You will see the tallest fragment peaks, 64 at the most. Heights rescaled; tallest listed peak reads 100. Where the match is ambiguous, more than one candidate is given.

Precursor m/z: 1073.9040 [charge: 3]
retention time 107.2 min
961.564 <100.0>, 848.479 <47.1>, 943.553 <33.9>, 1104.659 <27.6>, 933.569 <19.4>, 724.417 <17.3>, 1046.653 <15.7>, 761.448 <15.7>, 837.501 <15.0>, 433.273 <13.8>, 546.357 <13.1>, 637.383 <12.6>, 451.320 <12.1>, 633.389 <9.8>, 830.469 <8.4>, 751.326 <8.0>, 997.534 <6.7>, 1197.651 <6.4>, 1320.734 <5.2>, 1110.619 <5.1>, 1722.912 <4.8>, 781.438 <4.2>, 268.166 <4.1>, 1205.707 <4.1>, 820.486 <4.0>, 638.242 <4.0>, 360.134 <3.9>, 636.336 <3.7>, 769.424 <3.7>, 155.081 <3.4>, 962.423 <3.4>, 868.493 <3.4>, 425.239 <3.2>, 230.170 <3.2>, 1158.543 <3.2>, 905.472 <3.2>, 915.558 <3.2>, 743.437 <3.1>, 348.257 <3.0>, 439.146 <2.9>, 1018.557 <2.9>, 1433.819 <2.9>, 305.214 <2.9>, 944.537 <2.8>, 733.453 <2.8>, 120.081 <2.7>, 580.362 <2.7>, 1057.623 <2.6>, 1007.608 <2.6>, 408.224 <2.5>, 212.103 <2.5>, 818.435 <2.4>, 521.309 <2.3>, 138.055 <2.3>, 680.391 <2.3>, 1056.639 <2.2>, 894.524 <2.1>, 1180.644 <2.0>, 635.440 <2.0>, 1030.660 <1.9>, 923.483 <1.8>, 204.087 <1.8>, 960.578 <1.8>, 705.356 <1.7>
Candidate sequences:
1. FMC(+57.02)AQLPNPVLDSISIIDTPGILSGEK(+304.21) (99%)
Share of listed intensity explained: 29%; Bonds covered: 15 of 26; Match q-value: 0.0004; From protein: EH domain-containing protein 1 (Ehd1, Q641Z6); Location: 136-162; Measured neutral mass: 3218.690 Da; Residues the ladder does not order: F1-C3, A4-Q5, P7-N8, P9-V10, L11-I16, G21-I22
Identified fragments:
m/z 1104.66: y8
m/z 724.42: y4
m/z 837.50: y5
m/z 637.38: y3
m/z 451.32: y1
m/z 751.33: b6
m/z 1320.73: y10
m/z 268.17: int PGI
m/z 1205.71: y9
m/z 638.24: b5
m/z 360.13: int C(+57.02)AQ
m/z 636.34: int PNPVLD
m/z 962.42: b8
m/z 425.24: int PVLD
m/z 1158.54: b10
m/z 439.15: b3
m/z 1433.82: y11
m/z 305.21: cleaved tag
m/z 120.08: immonium F
m/z 580.36: y2
m/z 1007.61: y7
m/z 408.22: int PNPV
m/z 521.31: int PNPVL

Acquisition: The sample was taken from Rattus norvegicus. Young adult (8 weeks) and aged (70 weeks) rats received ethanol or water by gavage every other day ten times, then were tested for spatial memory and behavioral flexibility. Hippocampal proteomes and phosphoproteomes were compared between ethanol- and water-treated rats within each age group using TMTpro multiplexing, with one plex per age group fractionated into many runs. Sample details: material: hippocampus; time: young adult (8 weeks old at start); tmt mix: ethanol gavage and water gavage rats; fraction: 7. Cleavage enzyme: trypsin. The experiment used Q Exactive HF as its mass spectrometer.